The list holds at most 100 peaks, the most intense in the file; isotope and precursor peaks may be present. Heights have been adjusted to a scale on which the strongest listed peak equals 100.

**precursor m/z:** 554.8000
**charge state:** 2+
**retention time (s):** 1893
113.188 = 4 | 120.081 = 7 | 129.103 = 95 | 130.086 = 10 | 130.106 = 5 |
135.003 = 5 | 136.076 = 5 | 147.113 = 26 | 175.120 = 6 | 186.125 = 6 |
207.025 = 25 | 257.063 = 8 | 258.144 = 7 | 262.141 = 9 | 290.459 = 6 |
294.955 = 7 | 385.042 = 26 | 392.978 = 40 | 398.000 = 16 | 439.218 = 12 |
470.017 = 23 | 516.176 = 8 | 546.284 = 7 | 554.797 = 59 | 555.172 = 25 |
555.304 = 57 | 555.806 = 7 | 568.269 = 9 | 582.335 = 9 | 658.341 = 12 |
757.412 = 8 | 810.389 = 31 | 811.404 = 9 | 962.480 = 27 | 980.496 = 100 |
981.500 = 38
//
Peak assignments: 147.113 y1 +K; 439.218 y3 +YE; 568.269 y4 +E; 810.389 y6 +LE; 980.496 y8 +GI; 186.125 b2 +KG; 962.480 b8; 129.103 y1-H2O; 130.086 y1-NH3; 258.144 y2-H2O; 546.284 parent-NH3^2; 554.797 parent^2; 136.076 imm(Y); 130.106 y1-H2O+i; 555.304 parent^2+i; 555.806 parent^2+2i; 981.500 y8+i
Ranked matches:
1. KGILEEYEK	secure, 99%
Modifications: none | Theoretical neutral mass: 1107.5812 Da | Mass error: +3.8 ppm | Intensity explained: 67% | Protein match: Regulator of G-protein signaling 9 (RGS9, O75916) | Protein positions: 133-141 | Observed mass: 1107.585 Da | Residues the ladder does not order: L4-E5, Y7-E8

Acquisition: The sample material stems from Homo sapiens. Proteolysis: trypsin. Peptides were fragmented with HCD.